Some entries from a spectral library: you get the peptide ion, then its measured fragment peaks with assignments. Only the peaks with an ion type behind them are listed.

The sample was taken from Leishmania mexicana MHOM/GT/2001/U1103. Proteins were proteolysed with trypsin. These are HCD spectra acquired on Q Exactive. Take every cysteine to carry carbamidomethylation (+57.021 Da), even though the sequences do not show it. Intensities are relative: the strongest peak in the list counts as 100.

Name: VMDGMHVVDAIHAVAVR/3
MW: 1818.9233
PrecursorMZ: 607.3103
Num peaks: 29
203.121 36 a2
209.104 15 internal HA
209.140 24 internal HV-CO
237.136 15 internal HV
242.149 11 internal AVA
257.161 9 y2-NH3
304.096 15 internal MDG
322.186 7 internal AIH
326.127 17 internal GMH
326.698 30 y6²⁺
328.197 9 y3-NH3
345.226 14 y3
425.198 10 internal GMHV
441.154 28 internal DGMH
444.293 37 y4
451.230 8 internal HVVD
515.330 100 y5
635.355 12 y6-NH3
652.389 52 y6
671.266 28 b6
765.466 9 y7
770.334 15 b7
836.508 23 y8
951.534 42 y9
984.428 17 b9
1050.604 62 y10
1055.462 16 b10
1149.678 29 y11
1168.550 8 b11
Certainty: strong, 90%

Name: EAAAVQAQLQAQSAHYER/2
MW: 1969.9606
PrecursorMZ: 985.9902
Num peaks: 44
183.076 19 b2-H2O
200.103 22 internal QA
201.087 39 b2
214.118 17 internal AAA
228.134 22 internal VQ
242.149 14 internal QL
254.113 50 b3-H2O
272.124 96 b3
299.171 21 internal AVQ
301.130 11 internal HY
304.161 15 y2
313.186 18 internal AQL
315.167 18 a4
325.150 58 b4-H2O
328.162 23 internal QAQ
343.161 82 b4
370.209 11 internal QLQ
424.220 36 b5-H2O
441.245 19 internal QAQL
442.229 24 b5
467.224 35 y3
587.256 14 y4-NH3
604.282 40 y4
623.312 14 b7-H2O
641.323 15 b7
675.321 23 y5
762.353 40 y6
873.389 10 y7-NH3
890.409 42 y7
961.449 74 y8
1071.504 9 y9-H2O
1072.483 26 y9-NH3
1089.507 73 y9
1185.571 10 y10-NH3
1202.591 74 y10
1313.614 25 y11-NH3
1330.651 65 y11
1384.670 12 y12-NH3
1401.690 92 y12
1402.690 100 y12 isotope
1512.724 35 y13-NH3
1529.742 72 y13
1530.748 93 y13 isotope
1628.812 16 y14
Certainty: very strong, 99%

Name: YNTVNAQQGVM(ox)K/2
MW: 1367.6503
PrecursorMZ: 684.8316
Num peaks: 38
186.087 13 internal NA
198.087 15 internal NT-H2O
201.123 5 internal TV
214.118 5 internal VN
216.098 19 internal NT
230.150 18 y2-CH4SO
250.118 14 a2
261.086 37 b2-NH3
276.137 6 y2-H2O
278.113 100 b2
285.154 5 internal VNA
294.148 42 y2
297.155 13 internal NTV-H2O
314.145 8 internal NAQ
315.167 5 internal NTV
361.150 71 b3-H2O
379.161 42 b3
386.242 25 y4-CH4SO
393.217 5 y3
432.226 7 y4-H2O
433.210 6 y4-NH3
442.204 7 internal NAQQ
450.239 36 y4
514.297 17 y5-CH4SO
561.268 18 y5-NH3
578.293 13 y5
642.352 7 y6-CH4SO
689.332 7 y6-NH3
706.354 16 y6
713.392 28 y7-CH4SO
777.399 23 y7
827.437 65 y8-CH4SO
874.406 5 y8-NH3
891.433 46 y8
926.506 18 y9-CH4SO
990.498 15 y9
1027.555 18 y10-CH4SO
1091.538 5 y10
Certainty: very strong, 99%

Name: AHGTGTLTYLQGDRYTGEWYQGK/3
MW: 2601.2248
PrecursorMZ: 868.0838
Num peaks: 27
181.109 29 a2
186.087 2 internal QG
186.124 6 y2-H2O
187.108 3 y2-NH3
195.088 12 internal HG
204.134 30 y2
209.103 100 b2
242.150 2 internal LQ
248.114 3 b3-H2O
266.124 17 b3
292.129 6 internal YQ
314.182 16 y3-H2O
315.165 23 y3-NH3
317.144 2 internal GTGT
332.192 16 y3
478.225 2 y4-NH3
495.255 16 y4
525.237 3 b6
638.326 3 b7
681.332 7 y5
1287.615 3 y10
1442.649 3 y12-NH3
1459.661 5 y12
1460.655 5 y12 isotope
1587.728 7 y13
1700.804 7 y14
1964.919 2 y16
Certainty: very strong, 99%